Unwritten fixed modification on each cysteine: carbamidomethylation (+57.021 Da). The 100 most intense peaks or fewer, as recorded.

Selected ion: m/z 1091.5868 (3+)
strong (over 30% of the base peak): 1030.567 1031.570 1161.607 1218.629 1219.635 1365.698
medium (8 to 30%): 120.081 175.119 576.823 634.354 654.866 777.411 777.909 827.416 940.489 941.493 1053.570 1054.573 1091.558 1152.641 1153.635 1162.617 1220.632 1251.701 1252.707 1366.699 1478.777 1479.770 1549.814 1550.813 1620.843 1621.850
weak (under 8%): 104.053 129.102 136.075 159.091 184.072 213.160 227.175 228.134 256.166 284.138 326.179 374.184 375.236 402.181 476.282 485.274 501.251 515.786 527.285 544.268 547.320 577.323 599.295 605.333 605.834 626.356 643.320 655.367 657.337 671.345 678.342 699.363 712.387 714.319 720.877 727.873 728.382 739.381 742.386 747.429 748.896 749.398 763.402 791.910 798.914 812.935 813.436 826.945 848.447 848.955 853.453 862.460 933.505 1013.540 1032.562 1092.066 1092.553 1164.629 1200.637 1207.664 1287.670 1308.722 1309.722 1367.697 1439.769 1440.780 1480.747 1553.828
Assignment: GSGFHLDLLLVVGMGGVAALFGMPWLSATTVR, 99%
Mods: none
Monoisotopic mass: 3271.7250 Da
Matched intensity: 83%
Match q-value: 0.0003
Protein's organism: Mus musculus
Neutral mass: 3271.739 Da
Residues whose order the peaks leave open: G1-L6, T30-V31
Peak assignments: y1 = 175.119 | y3 = 375.236 | y4 = 476.282 | y5 = 547.320 | y6 = 634.354 | y7 = 747.429 | y8 = 933.505 | y9 = 1030.567 | y9²⁺ = 515.786 | y10 = 1161.607 | y11 = 1218.629 | y12 = 1365.698 | y13 = 1478.777 | y14 = 1549.814 | y15 = 1620.843 | b6 = 599.295 | b7 = 714.319 | b8 = 827.416 | b9 = 940.489 | b10 = 1053.570 | b10²⁺ = 527.285 | b11 = 1152.641 | b11²⁺ = 576.823 | b12 = 1251.701 | b12²⁺ = 626.356 | b13 = 1308.722 | b13²⁺ = 654.866 | b14 = 1439.769 | b15²⁺ = 748.896 | b16 = 1553.828 | b16²⁺ = 777.411 | b17²⁺ = 826.945 | b18²⁺ = 862.460 | y9-NH3 = 1013.540 | b3-H2O = 184.072 | b18-H2O²⁺ = 853.453 | int LV = 213.160 | int LL = 227.175 | int GVA = 228.134 | int VVG = 256.166 | int PW = 284.138 | imm M = 104.053 | imm F = 120.081 | imm W = 159.091 | b11²⁺ 13C = 577.323 | b13²⁺ 13C = 655.367 | b15²⁺ 13C = 749.398 | b16²⁺ 13C = 777.909 | b9 13C = 941.493 | y9 13C = 1031.570 | b10 13C = 1054.573 | b11 13C = 1153.635 | y10 13C = 1162.617 | y11 13C = 1219.635 | y11 13C2 = 1220.632 | b12 13C = 1252.707 | b13 13C = 1309.722 | y12 13C = 1366.699 | y12 13C2 = 1367.697 | b14 13C = 1440.780 | y13 13C = 1479.770 | y14 13C = 1550.813 | y15 13C = 1621.850

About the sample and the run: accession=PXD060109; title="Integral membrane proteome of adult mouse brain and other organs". Material from Mus musculus was analysed. Sample conditions: genotype: wild type; material: heart; extract: integral membrane fraction (carbonate-extracted); time: adult. Protein cleavage by trypsin.